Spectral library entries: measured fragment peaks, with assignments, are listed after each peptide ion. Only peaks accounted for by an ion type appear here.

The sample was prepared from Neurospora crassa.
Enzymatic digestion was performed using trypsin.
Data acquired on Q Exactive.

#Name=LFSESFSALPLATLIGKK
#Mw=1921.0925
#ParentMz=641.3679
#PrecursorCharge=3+
mass/charge | norm. int. | annotation
120.081 | 100 | immonium F
129.103 | 18 | y1-H2O
130.087 | 6 | y1-NH3
147.113 | 10 | y1
233.165 | 56 | a2
261.160 | 16 | b2
282.182 | 13 | internal-ALP
322.141 | 5 | internal-SFS
332.230 | 11 | y3
383.229 | 8 | internal-PLAT
428.288 | 14 | y4-NH3
445.315 | 12 | y4
470.815 | 16 | y9 2+
496.315 | 10 | internal-PLATL
558.397 | 6 | y5
609.400 | 8 | internal-PLATLI
659.444 | 12 | y6
730.486 | 20 | y7
843.570 | 15 | y8
940.621 | 77 | y9
1053.699 | 9 | y10
1211.760 | 6 | y12
Probability correct: 99%

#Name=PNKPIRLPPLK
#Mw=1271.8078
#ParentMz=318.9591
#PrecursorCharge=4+
mass/charge | norm. int. | annotation
112.088 | 11 | immonium R-NH3
129.103 | 100 | y1-H2O
130.087 | 59 | y1-NH3
147.113 | 70 | y1
184.108 | 9 | a2
212.104 | 20 | b2
236.153 | 9 | b6 3+
260.197 | 33 | y2
273.844 | 7 | b7 3+
306.197 | 10 | b8 3+
322.188 | 6 | b3-H2O
323.172 | 7 | b3-NH3
340.199 | 8 | b3
345.208 | 13 | b6-NH3 2+
353.722 | 34 | b6 2+
357.252 | 13 | y3
367.247 | 17 | internal-PIR
401.753 | 6 | b7-NH3 2+
410.265 | 18 | b7 2+
467.315 | 9 | y8 2+
480.334 | 11 | internal-PIRL
Probability correct: 99%

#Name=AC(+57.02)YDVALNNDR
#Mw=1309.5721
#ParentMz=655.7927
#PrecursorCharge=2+
mass/charge | norm. int. | annotation
112.087 | 10 | immonium R-NH3
133.043 | 9 | immonium C(cam)
136.076 | 61 | immonium Y
158.092 | 11 | y1-NH3
175.120 | 88 | y1
204.081 | 39 | a2
232.076 | 90 | b2
279.097 | 14 | internal-YD
378.165 | 18 | internal-YDV
387.162 | 10 | y3-NH3
404.187 | 9 | y3
439.127 | 25 | internal-C(+57.02)YD
501.203 | 11 | y4-NH3
518.235 | 29 | y4
631.316 | 48 | y5
702.354 | 100 | y6
801.422 | 60 | y7
916.450 | 54 | y8
1079.513 | 57 | y9
Probability correct: 99%